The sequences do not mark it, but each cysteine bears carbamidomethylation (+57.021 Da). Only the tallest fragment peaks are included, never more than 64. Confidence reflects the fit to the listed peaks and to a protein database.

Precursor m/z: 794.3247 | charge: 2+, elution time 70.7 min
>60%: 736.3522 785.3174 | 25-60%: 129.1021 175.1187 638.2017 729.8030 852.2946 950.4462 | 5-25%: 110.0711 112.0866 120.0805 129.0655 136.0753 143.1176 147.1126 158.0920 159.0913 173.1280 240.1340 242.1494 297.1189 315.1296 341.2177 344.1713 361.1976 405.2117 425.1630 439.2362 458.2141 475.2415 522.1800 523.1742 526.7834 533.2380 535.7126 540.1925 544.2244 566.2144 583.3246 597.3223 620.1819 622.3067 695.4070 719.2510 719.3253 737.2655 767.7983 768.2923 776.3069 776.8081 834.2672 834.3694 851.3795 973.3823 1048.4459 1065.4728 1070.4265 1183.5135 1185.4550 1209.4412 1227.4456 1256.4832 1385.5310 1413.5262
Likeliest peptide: EGQADDVDNFNWR + a sodium ion in place of a proton (+21.982 Da) (site open) - fairly confident
Species: Bos taurus | Observed mass: 1586.635 Da
Peak labels:
| m/z | ion |
|---|---|
| 112.0866 | immonium R-NH3 |
| 120.0805 | immonium F |
| 158.0920 | y1-NH3 |
| 159.0913 | immonium W |
| 175.1187 | y1 |
| 297.1189 | b3-H2O |
| 315.1296 | b3 |
| 344.1713 | y2-NH3 |
| 361.1976 | y2 |
| 458.2141 | y3-NH3 |
| 475.2415 | y3 |
| 523.1742 | b5 |
| 533.2380 | y8++ |
| 622.3067 | y4 |
| 638.2017 | b6 |
| 719.3253 | y5-NH3 |
| 729.8030 | y12++ |
| 736.3522 | y5 |
| 737.2655 | b7 |
| 785.3174 | precursor-H2O++ |
| 851.3795 | y6 |
| 852.2946 | b8 |
| 950.4462 | y7 |
| 1048.4459 | y8-NH3 |
| 1065.4728 | y8 |
| 1185.4550 | y9-NH3 |
| 1209.4412 | b11-H2O |
| 1227.4456 | b11 |
| 1256.4832 | y10-NH3 |
| 1385.5310 | a12 |
| 1413.5262 | b12 |

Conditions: Sample origin: Bos taurus. Sample conditions: material: rod outer segment membranes. The protease used was trypsin. The peptide ions were fragmented by HCD; the mass spectrometer was Orbitrap Exploris 480.